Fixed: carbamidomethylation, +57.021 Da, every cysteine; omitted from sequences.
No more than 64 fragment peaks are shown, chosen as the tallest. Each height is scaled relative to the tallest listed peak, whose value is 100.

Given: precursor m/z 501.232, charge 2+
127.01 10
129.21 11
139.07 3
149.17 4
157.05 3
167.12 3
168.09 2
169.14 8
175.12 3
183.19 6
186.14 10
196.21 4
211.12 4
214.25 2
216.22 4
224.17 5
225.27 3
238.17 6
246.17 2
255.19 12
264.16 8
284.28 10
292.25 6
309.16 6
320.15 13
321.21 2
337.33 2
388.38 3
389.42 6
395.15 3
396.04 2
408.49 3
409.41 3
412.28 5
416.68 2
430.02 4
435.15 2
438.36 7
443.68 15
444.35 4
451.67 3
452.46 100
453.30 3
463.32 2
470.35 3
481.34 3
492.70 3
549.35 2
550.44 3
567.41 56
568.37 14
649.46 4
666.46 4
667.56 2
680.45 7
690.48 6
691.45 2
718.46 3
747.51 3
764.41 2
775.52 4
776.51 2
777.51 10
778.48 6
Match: QRS[+79.9663]DLFR [long shot, 20%]; or QRS[+79.9663]DIFR [long shot, 20%]; or anything else [toss-up, 60%]
Mass alone cannot separate the I and L versions.
Observed mass: 1000.449 Da
Peak annotations under the best match:
| m/z | ion |
|---|---|
| 284.28 | b4++ |
| 452.46 | p-H3PO4++ |
| 549.35 | b4-H2O |
| 567.41 | b4 |
| 568.37 | b4 isotope |
| 680.45 | b5 |
| 775.52 | y6-H3PO4 |
| 776.51 | y6-H3PO4 isotope |

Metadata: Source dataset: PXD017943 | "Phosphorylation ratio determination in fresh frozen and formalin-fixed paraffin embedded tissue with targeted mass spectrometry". The sample under study is from Homo sapiens. Conditions of this sample: material: fresh frozen brain tissue; clinical group: normal brain. What were the spectra measured on? Orbitrap Fusion Lumos. Fragment m/z values are accurate only to about 0.5.